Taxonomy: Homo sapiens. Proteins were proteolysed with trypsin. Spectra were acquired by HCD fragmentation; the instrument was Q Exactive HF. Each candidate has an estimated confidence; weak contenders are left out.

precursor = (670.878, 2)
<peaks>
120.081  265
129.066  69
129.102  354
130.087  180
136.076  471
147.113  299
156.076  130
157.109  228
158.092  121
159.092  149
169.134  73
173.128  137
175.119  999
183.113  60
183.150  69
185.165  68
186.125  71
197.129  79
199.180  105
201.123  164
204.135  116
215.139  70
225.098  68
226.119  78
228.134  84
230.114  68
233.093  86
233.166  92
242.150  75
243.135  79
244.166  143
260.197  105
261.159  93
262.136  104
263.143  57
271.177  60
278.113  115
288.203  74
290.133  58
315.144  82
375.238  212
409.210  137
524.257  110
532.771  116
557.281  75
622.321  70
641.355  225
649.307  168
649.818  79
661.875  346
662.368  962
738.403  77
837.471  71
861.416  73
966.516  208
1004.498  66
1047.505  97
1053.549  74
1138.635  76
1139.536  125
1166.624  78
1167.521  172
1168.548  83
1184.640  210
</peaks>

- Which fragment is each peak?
  157.109 -> y1-H2O; 158.092 -> y1-NH3; 159.092 -> imm W; 175.119 -> y1; 271.177 -> y2-NH3; 288.203 -> y2; 375.238 -> y3; 661.875 -> p-H2O²⁺; 662.368 -> p-NH3²⁺; 738.403 -> b6; 837.471 -> b7; 966.516 -> b8; 1053.549 -> b9; 1138.635 -> a10; 1166.624 -> b10; 1184.640 -> y10

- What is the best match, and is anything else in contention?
  1. RPVQAWVESLR 99%

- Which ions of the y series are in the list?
  y1, y2, y3 and y10.

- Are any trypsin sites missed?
  None.

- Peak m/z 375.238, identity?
  Assignment for m/z 375.238: y3, i.e. the last 3 residues (SLR), charge 1+.

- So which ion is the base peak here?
  Identity of m/z 175.119: y1 - the last residue (R), charge 1+.